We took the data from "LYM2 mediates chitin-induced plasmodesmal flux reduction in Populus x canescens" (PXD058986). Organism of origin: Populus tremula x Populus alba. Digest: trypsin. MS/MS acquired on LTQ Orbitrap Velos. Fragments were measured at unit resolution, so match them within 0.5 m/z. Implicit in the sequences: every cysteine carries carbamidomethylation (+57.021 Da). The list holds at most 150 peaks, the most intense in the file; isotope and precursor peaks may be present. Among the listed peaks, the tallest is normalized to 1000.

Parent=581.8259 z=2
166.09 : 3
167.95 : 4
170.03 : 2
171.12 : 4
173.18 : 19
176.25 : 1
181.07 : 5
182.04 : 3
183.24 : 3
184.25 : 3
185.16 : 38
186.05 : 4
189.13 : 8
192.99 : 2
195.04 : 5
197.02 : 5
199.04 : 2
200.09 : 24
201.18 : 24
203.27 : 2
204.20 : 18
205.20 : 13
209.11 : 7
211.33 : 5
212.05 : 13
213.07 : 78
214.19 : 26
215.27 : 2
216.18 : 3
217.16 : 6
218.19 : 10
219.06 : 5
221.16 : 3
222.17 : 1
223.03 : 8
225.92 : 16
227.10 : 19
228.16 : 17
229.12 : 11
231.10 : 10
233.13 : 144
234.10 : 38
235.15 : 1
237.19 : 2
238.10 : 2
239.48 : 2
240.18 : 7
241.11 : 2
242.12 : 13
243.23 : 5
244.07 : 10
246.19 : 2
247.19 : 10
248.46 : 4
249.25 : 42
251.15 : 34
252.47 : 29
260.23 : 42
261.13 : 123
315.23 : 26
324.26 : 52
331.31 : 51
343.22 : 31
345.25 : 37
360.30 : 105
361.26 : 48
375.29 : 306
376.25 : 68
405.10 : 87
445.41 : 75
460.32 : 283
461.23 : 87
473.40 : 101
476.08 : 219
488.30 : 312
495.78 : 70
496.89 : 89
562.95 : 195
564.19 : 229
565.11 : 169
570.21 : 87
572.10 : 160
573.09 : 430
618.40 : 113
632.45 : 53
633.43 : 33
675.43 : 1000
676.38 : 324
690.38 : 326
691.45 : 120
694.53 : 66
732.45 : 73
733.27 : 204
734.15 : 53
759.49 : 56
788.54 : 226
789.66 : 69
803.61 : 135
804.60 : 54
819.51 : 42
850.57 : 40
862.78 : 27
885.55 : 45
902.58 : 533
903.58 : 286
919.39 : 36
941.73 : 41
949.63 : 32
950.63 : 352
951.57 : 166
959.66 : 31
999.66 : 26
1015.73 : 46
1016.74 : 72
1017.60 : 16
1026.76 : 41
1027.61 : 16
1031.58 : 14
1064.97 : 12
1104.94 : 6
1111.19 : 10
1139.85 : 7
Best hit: FLNIGSEAALK (99%)
Mass error: -1.8 ppm; Explained intensity: 47%; Backbone bonds with an ion: 9 of 10; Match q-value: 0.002; Observed mass: 1161.637 Da; Order taken from the database: E7-A8
Labelled peaks: a(2) = 233.13 | y(2) = 260.23 | b(2) = 261.13 | y(3) = 331.31 | b(3) = 375.29 | b(3) M+1 = 376.25 | a(4) = 460.32 | b(4) = 488.30 | prec-H2O++ = 573.09 | y(6) = 618.40 | b(6) = 632.45 | y(7) = 675.43 | y(7) M+1 = 676.38 | y(8) = 788.54 | y(8) M+1 = 789.66 | y(9) = 902.58 | b(10)-NH3 = 999.66 | y(10) = 1015.73 | b(10) = 1016.74 | b(10) M+1 = 1017.60